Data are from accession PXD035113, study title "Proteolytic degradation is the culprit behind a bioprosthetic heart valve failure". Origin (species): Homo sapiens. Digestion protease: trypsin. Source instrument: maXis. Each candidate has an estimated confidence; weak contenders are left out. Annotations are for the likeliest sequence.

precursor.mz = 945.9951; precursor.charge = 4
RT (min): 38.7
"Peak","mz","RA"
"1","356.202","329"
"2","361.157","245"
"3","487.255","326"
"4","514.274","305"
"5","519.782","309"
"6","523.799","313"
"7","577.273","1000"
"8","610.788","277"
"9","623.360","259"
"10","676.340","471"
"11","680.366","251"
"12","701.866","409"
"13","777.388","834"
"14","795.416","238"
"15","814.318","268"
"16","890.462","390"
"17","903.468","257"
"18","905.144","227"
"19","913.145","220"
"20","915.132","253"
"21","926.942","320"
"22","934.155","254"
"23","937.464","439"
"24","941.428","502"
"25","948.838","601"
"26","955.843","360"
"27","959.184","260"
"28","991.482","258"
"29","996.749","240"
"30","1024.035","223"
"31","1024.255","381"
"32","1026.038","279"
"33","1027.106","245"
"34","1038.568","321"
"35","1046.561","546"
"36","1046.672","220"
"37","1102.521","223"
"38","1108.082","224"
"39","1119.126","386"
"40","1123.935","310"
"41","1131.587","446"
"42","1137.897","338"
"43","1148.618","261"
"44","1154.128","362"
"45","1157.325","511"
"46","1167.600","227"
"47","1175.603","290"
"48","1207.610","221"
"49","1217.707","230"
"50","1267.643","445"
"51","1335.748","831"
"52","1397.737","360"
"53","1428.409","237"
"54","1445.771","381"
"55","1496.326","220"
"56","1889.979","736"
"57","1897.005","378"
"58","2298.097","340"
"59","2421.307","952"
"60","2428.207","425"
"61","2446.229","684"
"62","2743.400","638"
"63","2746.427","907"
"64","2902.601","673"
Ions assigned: y4 = 577.273, y5 = 676.340, y6 = 777.388, y7 = 890.462, y25^3+ = 915.132, y9 = 1046.561, b13 = 1335.748, y22-H2O = 2428.207, y22 = 2446.229, y25 = 2743.400
Match: DAPIVN[Deamidated]KVVTPLSPPTNLHLEANPDTGVLTVSWER
Confidence in the match: moderate
Neutral mass: 3779.951 Da